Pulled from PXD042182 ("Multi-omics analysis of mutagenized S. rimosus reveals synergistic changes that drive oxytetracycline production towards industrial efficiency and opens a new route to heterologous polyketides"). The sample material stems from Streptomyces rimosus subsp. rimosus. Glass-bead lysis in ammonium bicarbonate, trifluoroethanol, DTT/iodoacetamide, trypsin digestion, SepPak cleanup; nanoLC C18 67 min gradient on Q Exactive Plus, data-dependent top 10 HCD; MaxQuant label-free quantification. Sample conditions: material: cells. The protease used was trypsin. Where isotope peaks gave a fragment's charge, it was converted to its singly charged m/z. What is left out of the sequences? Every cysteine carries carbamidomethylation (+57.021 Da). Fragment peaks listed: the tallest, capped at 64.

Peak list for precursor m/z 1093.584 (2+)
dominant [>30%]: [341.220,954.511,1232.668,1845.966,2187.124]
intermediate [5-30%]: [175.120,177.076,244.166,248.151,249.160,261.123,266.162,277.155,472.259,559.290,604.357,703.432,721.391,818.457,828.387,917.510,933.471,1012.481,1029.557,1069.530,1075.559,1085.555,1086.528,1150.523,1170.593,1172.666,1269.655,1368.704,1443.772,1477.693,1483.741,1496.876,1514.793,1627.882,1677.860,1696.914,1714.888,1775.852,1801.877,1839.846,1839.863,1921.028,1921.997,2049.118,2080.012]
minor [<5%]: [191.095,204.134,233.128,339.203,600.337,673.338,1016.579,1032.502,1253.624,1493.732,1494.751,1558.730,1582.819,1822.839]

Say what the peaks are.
{"y2": 244.166, "y3": 341.220, "y4": 472.259, "y5": 559.290, "y9": 954.511, "y10": 1069.530, "y11": 1170.593, "y12": 1269.655, "y13": 1368.704, "y14": 1483.741, "y15": 1582.819, "y19": 1921.028, "y20": 2049.118, "b2": 266.162, "b6": 604.357, "b7": 703.432, "b8": 818.457, "b9": 917.510, "b10": 1016.579, "b12": 1232.668, "b14": 1443.772, "b15": 1514.793, "b16": 1627.882, "b17": 1714.888, "b18": 1845.966, "y16-H2O": 1677.860, "b2-H2O": 248.151, "b17-H2O": 1696.914, "GPAL internal": 339.203}

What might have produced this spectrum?
HKGPALVDVVTDPNALSMPPK
Match confidence: confident, 99%
Alternative assignments: none in contention